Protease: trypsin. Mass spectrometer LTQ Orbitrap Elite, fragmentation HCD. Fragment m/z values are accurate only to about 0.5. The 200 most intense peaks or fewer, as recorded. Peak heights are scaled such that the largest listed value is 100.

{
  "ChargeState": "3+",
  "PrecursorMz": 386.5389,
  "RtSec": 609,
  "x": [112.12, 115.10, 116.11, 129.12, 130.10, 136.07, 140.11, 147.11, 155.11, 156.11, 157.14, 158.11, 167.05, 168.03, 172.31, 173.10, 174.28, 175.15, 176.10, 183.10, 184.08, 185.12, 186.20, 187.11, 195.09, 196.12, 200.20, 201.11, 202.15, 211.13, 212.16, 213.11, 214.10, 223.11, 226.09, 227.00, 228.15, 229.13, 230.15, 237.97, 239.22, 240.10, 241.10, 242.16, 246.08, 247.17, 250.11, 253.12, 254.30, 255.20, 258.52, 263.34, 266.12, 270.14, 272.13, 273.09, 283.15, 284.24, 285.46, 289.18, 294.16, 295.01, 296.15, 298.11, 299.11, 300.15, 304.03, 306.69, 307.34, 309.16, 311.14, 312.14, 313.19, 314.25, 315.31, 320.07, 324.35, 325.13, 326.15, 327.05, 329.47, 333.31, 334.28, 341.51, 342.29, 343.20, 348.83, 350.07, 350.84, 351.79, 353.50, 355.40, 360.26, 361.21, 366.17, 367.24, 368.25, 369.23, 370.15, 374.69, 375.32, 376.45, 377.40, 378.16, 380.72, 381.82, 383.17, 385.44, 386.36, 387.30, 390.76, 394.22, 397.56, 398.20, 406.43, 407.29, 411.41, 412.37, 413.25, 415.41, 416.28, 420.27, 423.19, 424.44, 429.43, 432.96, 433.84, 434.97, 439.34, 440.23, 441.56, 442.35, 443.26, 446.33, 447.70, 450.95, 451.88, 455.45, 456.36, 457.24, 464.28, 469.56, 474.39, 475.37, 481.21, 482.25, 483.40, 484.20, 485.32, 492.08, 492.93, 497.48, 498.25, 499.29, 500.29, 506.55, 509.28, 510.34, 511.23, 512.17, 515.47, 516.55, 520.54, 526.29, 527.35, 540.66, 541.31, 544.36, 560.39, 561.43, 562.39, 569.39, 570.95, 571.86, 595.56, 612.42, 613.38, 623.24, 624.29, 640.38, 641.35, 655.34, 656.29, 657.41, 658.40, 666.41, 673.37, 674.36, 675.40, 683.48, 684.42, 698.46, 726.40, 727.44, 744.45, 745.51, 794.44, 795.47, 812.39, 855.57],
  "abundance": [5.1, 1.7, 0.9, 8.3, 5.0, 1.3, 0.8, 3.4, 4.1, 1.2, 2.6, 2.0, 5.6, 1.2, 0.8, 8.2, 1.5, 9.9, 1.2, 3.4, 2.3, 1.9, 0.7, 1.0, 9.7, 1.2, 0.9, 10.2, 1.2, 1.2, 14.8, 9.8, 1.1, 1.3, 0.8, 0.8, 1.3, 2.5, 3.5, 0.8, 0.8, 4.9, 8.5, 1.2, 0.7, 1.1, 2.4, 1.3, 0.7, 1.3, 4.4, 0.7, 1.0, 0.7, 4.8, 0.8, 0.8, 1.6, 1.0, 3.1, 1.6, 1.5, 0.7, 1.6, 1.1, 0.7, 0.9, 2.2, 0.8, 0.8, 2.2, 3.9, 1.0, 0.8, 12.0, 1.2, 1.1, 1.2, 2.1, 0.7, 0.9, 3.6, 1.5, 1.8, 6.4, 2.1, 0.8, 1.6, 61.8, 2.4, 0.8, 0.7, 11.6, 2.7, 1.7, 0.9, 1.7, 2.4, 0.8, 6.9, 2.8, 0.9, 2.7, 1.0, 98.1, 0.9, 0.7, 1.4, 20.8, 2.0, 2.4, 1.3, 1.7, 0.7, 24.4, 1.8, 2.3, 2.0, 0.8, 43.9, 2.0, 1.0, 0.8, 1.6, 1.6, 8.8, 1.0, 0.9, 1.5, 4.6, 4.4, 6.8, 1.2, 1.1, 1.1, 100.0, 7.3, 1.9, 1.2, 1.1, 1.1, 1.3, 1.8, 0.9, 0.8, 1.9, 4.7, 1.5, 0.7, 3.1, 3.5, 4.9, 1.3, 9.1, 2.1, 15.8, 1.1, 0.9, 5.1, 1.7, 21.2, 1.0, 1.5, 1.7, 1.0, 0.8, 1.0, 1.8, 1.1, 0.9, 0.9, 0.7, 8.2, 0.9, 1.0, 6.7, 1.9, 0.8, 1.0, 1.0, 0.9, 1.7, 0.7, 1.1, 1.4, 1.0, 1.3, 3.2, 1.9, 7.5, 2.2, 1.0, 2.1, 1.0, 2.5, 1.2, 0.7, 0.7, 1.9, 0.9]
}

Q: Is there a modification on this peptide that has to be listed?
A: No modification to report.

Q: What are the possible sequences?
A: QEAEALRANR - 99%

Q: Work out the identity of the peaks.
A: y1 = 175.15 | y2 = 289.18 | y3 = 360.26 | y5++ = 315.31 | y6++ = 350.84 | y7++ = 415.41 | y8++ = 450.95 | y9++ = 515.47 | y4-NH3 = 499.29 | y7-H2O++ = 406.43 | y9-H2O++ = 506.55 | b2-H2O = 240.10 | b2-NH3 = 241.10 | b3-H2O = 311.14 | a2 = 230.15 | precursor-H2O+++ = 380.72 | y3 iso1 = 361.21 | y4-NH3 iso1 = 500.29

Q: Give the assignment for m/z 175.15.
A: The signal at m/z 175.15 corresponds to y1, namely the last residue (R), charge 1+.

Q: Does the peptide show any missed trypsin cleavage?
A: Missed sites: 1, after R7.

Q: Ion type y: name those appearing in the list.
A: y1, y2, y3, y5, y6, y7, y8 and y9.

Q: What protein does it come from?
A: Serine--tRNA ligase (Ccel_3183, B8I0E7, Ruminiclostridium cellulolyticum), residues 45 to 54.